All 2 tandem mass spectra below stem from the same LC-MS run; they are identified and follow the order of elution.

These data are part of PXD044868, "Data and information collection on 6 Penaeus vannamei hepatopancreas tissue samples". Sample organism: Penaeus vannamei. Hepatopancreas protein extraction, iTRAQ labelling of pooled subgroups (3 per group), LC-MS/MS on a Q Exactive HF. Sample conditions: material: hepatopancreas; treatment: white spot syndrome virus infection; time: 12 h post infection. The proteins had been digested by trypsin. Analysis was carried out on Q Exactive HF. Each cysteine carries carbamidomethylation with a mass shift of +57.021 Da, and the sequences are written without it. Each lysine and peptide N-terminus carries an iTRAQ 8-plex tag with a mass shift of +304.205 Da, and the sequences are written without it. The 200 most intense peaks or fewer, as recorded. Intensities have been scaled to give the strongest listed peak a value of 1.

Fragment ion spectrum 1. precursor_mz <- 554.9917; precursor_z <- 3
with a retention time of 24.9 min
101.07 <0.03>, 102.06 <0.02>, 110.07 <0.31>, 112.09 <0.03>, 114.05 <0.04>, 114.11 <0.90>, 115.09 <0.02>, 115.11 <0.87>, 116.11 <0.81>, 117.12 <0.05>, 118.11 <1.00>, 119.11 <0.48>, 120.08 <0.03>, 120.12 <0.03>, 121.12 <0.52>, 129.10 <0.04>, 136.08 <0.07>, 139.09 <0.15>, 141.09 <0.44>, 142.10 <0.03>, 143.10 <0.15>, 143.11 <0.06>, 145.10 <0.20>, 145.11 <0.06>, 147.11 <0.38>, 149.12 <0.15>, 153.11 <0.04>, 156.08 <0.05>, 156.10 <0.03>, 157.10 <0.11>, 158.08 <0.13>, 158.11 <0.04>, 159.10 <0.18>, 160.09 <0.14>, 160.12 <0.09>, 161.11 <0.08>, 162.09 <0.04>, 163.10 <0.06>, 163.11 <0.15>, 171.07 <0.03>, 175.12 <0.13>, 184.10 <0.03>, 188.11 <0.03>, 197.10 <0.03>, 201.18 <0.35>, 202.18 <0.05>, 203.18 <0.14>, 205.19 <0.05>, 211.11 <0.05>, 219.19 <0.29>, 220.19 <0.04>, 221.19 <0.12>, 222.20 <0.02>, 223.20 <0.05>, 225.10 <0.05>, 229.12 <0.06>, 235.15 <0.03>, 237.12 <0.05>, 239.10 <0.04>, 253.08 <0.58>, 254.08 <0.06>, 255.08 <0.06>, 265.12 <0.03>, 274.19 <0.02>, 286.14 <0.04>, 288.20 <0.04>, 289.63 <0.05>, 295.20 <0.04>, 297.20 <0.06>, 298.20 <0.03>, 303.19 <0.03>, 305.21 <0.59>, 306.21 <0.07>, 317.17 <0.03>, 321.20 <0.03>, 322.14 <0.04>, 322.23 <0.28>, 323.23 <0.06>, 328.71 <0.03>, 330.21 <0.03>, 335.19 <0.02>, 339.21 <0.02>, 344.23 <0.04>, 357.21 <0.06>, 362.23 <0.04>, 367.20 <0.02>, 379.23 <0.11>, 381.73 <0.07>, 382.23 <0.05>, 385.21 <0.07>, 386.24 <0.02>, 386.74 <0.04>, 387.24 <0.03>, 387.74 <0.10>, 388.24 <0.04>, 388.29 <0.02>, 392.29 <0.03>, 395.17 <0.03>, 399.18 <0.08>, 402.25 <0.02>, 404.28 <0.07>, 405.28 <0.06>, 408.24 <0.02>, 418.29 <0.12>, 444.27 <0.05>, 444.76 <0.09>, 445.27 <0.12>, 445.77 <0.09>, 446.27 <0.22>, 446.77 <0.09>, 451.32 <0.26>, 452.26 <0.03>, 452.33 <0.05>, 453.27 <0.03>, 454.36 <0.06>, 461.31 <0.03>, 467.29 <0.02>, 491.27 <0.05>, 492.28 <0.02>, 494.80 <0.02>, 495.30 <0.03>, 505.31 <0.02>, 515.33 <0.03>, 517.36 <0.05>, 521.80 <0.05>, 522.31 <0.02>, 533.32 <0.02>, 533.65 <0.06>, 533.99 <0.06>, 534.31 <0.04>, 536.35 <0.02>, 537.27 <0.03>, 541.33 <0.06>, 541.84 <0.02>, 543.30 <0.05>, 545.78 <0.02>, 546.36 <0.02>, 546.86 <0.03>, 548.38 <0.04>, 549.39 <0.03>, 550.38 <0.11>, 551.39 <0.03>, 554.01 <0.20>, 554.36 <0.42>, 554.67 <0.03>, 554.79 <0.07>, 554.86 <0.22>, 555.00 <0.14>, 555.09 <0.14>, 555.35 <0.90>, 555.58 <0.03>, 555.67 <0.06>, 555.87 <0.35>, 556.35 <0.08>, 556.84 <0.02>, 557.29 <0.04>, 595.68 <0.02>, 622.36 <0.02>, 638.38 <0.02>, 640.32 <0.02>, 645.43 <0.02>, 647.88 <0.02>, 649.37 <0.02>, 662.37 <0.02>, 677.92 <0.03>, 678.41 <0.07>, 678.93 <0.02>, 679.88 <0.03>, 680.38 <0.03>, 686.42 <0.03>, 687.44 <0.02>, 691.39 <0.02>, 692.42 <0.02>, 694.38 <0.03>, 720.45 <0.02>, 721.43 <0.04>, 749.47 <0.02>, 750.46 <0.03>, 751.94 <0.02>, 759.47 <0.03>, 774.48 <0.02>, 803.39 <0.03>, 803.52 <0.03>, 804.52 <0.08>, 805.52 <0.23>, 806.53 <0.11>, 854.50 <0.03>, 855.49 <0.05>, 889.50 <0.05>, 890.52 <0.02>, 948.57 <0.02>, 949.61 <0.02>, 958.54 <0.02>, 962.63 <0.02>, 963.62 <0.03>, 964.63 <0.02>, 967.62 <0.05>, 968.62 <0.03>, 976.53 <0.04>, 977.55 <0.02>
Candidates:
1. IVQEDSHVK, probability 90%
Explained peaks: 451.32 is y1+; 550.38 is y2+; 687.44 is y3+; 344.23 is y3++; 774.48 is y4+; 387.74 is y4++; 418.29 is b1+; 517.36 is b2+; 645.43 is b3+; 889.50 is b5+; 976.53 is b6+; 557.29 is b7++; 379.23 is y4-NH3++; 101.07 is imm. Q; 102.06 is imm. E; 110.07 is imm. H; 114.11 is reporter ion; 115.11 is reporter ion; 116.11 is reporter ion; 117.12 is reporter ion; 118.11 is reporter ion; 119.11 is reporter ion; 120.12 is reporter ion; 121.12 is reporter ion; 551.39 is y2+ M+1

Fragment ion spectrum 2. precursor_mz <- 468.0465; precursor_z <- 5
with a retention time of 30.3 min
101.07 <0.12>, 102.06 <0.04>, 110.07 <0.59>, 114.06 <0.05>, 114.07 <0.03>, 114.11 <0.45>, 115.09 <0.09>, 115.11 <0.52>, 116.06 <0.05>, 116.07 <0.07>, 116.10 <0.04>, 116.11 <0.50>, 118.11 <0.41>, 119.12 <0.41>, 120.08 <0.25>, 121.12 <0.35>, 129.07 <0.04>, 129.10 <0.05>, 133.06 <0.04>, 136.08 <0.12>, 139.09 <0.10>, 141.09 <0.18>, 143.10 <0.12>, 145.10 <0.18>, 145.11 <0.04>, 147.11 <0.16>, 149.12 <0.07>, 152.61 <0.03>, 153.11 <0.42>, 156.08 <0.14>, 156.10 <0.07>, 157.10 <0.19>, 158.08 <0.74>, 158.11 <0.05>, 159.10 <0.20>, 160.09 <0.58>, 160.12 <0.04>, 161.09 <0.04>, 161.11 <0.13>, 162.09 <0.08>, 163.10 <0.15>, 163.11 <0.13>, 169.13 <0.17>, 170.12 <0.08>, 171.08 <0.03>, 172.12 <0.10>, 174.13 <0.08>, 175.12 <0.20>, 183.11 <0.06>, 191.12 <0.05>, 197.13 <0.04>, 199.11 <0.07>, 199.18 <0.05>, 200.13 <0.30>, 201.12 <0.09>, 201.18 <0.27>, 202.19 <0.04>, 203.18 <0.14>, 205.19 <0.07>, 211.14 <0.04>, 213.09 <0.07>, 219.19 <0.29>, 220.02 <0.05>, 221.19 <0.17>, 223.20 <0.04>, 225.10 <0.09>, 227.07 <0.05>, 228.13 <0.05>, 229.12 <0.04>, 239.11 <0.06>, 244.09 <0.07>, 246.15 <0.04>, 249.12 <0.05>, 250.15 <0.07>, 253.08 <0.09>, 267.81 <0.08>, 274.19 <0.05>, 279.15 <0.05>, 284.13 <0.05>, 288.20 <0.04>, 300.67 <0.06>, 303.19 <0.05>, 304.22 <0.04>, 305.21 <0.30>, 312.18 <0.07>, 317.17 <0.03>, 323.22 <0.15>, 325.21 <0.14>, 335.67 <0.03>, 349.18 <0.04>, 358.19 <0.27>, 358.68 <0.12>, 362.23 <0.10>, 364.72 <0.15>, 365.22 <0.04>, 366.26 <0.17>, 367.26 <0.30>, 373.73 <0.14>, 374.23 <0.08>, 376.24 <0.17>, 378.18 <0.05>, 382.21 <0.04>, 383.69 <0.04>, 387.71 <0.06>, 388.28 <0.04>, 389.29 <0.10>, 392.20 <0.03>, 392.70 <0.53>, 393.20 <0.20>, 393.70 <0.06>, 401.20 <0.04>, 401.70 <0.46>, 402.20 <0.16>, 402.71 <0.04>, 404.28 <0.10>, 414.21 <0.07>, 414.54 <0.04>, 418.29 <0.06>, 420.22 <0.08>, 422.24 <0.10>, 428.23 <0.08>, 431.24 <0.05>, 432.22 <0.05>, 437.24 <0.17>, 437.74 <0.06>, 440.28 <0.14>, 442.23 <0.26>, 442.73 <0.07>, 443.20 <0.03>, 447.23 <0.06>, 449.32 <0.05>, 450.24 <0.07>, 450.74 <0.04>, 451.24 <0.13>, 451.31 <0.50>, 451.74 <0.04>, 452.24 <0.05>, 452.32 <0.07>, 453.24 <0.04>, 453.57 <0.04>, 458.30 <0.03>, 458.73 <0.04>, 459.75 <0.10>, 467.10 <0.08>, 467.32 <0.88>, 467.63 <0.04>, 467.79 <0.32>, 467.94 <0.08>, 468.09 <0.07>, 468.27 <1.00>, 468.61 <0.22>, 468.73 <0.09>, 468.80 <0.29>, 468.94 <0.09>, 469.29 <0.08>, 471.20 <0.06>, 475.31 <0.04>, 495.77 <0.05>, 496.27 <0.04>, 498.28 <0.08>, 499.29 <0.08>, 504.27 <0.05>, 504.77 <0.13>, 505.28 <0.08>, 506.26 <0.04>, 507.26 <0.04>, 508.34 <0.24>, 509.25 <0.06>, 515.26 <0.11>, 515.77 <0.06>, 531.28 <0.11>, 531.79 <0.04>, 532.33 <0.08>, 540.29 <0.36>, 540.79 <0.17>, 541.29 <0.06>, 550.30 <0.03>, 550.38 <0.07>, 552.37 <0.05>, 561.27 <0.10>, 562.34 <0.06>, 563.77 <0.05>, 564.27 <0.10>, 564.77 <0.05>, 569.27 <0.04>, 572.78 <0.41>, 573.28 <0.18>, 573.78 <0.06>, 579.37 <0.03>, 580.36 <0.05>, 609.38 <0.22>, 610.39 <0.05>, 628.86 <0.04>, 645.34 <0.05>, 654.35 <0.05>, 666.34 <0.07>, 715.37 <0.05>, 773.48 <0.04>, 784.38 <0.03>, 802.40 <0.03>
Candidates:
1. GHTDSVQDIAFDHTGK, probability 99%
Explained peaks: 451.31 is y1+; 508.34 is y2+; 609.38 is y3+; 373.73 is y4++; 431.24 is y5++; 504.77 is y6++; 540.29 is y7++; 654.35 is y9++; 362.23 is b1+; 499.29 is b2+; 250.15 is b2++; 300.67 is b3++; 715.37 is b4+; 358.19 is b4++; 802.40 is b5+; 401.70 is b5++; 451.24 is b6++; 515.26 is b7++; 572.78 is b8++; 364.72 is y4-H2O++; 422.24 is y5-H2O++; 495.77 is y6-H2O++; 531.28 is y7-H2O++; 645.34 is y9-H2O++; 349.18 is b4-H2O++; 784.38 is b5-H2O+; 392.70 is b5-H2O++; 442.23 is b6-H2O++; 506.26 is b7-H2O++; 563.77 is b8-H2O++; 564.27 is b8-NH3++; 471.20 is internal AFDH; 101.07 is imm. Q; 110.07 is imm. H; 114.11 is reporter ion; 115.11 is reporter ion; 116.10 is reporter ion; 116.11 is reporter ion; 118.11 is reporter ion; 119.12 is reporter ion; 121.12 is reporter ion; 358.68 is b4++ M+1; 365.22 is y4-H2O++ M+1; 374.23 is y4++ M+1; 393.20 is b5-H2O++ M+1; 393.70 is b5-H2O++ M+2; 402.20 is b5++ M+1; 402.71 is b5++ M+2; 442.73 is b6-H2O++ M+1; 451.74 is b6++ M+1; 452.32 is y1+ M+1; 496.27 is y6-H2O++ M+1; 515.77 is b7++ M+1; 531.79 is y7-H2O++ M+1; 540.79 is y7++ M+1; 541.29 is y7++ M+2; 573.28 is b8++ M+1; 573.78 is b8++ M+2; 610.39 is y3+ M+1